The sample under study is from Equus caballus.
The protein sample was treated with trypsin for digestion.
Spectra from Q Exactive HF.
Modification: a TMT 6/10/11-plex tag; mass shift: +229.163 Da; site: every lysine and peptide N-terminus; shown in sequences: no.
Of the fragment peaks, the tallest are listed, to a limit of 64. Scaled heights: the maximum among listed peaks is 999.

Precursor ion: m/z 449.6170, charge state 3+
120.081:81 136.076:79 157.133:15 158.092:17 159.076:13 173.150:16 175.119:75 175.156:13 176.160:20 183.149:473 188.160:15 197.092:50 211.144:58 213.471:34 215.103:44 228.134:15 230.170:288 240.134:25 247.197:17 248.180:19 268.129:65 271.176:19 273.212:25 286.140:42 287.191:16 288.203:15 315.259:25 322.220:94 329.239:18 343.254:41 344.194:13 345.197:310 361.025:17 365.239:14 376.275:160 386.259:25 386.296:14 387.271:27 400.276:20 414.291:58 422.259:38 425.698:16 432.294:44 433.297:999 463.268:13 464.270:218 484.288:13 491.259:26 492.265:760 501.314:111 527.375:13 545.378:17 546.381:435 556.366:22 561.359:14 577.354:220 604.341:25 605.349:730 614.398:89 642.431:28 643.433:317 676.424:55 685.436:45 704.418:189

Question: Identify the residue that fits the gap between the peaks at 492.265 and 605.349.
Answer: The peaks are 113.084 apart, matching leucine or isoleucine (L/I) with residue mass 113.084.

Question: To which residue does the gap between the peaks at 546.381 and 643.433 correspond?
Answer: Delta = 97.052; match: proline (P) (residue mass 97.053).

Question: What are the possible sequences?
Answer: DFLVPIGK
Certainty: near certain, 99%

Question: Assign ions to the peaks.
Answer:
433.297 y2
492.265 b2
605.349 b3
183.149 int PI-28
546.381 y3
643.433 y4
345.197 b1
230.170 tag ion
577.354 a3
464.270 a2
704.418 b4
376.275 y1
322.220 y4^2+
120.081 immonium F
211.144 int PI
676.424 a4

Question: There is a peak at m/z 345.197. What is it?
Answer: The peak at m/z 345.197 is the ion b1, which here means the first residue (D), charge 1+.

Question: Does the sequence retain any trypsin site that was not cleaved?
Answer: None.

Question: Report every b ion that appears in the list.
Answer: b1, b2, b3 and b4.